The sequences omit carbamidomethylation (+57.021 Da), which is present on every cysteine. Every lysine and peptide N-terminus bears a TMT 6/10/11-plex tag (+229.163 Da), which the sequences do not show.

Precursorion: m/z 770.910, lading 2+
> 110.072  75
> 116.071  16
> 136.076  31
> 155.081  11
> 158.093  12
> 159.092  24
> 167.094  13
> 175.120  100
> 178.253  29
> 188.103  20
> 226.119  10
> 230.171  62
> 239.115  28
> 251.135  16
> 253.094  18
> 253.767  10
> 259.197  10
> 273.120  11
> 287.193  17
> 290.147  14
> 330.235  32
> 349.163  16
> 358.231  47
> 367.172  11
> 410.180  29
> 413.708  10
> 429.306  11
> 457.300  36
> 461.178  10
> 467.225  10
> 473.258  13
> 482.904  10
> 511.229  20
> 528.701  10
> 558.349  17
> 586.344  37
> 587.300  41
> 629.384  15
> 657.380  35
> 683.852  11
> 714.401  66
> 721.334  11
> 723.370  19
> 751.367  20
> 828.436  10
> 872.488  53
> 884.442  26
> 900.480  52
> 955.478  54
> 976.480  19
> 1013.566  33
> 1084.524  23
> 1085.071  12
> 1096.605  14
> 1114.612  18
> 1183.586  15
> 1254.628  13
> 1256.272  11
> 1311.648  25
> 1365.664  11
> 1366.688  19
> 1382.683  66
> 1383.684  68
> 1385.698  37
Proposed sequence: GAVEAGWITHDR
Chance of being right: 0.99
Could also be: none found
Mods: only the fixed ones
Chemical formula: C65[13C]4H106N19[15N]O20
Calculated mass: 1539.7997 Da
Bond coverage: 11 of 11
Protein match: Electron transfer flavoprotein alpha/beta-subunit (Dhaf_2775, B8FX80)
Residues: 338-349
Measured neutral mass: 1539.805 Da
Ion assignments:
110.072: imm(H)
158.093: y1-NH3
159.092: imm(W)
175.120: y1
230.171: cleaved tag
239.115: TH internal
253.094: HD internal
259.197: a1
273.120: y2-NH3
287.193: b1
290.147: y2
330.235: a2
358.231: b2
410.180: y3-NH3
429.306: a3
457.300: b3
467.225: ITHD internal
511.229: y4-NH3
558.349: a4
586.344: b4
629.384: a5
657.380: b5
683.852: b11 2+
714.401: b6
872.488: a7
884.442: y7
900.480: b7
955.478: y8
1013.566: b8
1084.524: y9
1096.605: b9-H2O
1114.612: b9
1183.586: y10
1254.628: y11
1366.688: b11

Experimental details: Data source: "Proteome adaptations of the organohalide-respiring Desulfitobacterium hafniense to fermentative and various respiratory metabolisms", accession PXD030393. The sample analysed here came from Desulfitobacterium hafniense DCB-2. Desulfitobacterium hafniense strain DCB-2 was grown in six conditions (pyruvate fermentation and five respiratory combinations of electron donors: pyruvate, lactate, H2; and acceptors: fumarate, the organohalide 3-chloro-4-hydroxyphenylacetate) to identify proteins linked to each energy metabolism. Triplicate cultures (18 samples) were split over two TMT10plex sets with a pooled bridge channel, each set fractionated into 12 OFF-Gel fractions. Sample conditions: strain: DCB-2; material: cells; extract: OFF-Gel peptide fraction; fraction: 04. Protease used: trypsin. Recorded with HCD fragmentation (instrument: Orbitrap Fusion Lumos).